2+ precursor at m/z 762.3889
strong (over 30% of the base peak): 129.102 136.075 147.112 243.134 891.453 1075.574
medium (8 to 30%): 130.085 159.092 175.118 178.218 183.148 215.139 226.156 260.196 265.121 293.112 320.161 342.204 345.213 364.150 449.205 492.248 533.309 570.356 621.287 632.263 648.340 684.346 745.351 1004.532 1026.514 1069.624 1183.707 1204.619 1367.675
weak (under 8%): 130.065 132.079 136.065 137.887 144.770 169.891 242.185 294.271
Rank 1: GVYEALKDDSWLK (prob. 99%)
Theoretical neutral mass: 1522.7668 Da | Precursor error: -2.3 ppm | Intensity explained: 66% | Bonds covered: 9 of 12 | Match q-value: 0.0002 | From protein: Malate dehydrogenase, cytoplasmic (MDH1, P40925) | Residues: 208-220 | Protein's organism: Homo sapiens | Peptide ends: one end was not made by the enzyme | Order not shown by the fragments: G1-V2, K7-D8, S10-W11
Ion assignments:
  147.112 y1
  260.196 y2
  533.309 y4
  648.340 y5
  891.453 y7
  1004.532 y8
  1075.574 y9
  1204.619 y10
  1367.675 y11
  684.346 y11^2
  320.161 b3
  449.205 b4
  130.085 y1-NH3
  242.185 y2-H2O
  745.351 y6-H2O
  129.102 a2
  293.112 internal-YE
  364.150 internal-YEA
  136.075 imm. Y
  159.092 imm. W

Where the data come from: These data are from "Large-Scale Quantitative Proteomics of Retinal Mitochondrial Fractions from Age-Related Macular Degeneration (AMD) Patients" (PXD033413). Sample origin: Homo sapiens. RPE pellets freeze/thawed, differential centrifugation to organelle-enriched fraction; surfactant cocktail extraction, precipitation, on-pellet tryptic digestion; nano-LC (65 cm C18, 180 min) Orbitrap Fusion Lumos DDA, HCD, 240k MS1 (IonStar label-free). Sample conditions: material: retinal pigment epithelium, organelle-enriched fraction; clinical group: early AMD (Minnesota Grading System stage 2). Digestion: trypsin. Instrument | Orbitrap Fusion Lumos.